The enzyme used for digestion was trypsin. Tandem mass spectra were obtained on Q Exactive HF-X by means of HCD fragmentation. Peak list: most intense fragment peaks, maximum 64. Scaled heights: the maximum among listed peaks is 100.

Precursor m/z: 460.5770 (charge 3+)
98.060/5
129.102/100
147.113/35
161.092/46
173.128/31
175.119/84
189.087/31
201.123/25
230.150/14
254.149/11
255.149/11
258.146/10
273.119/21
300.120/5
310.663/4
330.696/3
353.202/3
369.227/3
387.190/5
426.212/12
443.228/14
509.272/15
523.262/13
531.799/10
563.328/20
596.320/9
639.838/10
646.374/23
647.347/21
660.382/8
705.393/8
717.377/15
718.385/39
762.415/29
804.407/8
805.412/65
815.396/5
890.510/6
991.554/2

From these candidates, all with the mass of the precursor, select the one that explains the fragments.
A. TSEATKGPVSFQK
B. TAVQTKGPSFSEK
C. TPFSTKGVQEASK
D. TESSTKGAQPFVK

Choice A, TSEATKGPVSFQK.

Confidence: very high
Marked peaks:
129.102  y1-H2O
147.113  y1
161.092  a2
189.087  b2
254.149  internal-GPV
258.146  y2-NH3
300.120  b3-H2O
353.202  y6^2
509.272  y4
531.799  y10^2
596.320  y11^2
639.838  y12^2
705.393  y6
762.415  y7
890.510  y8
991.554  y9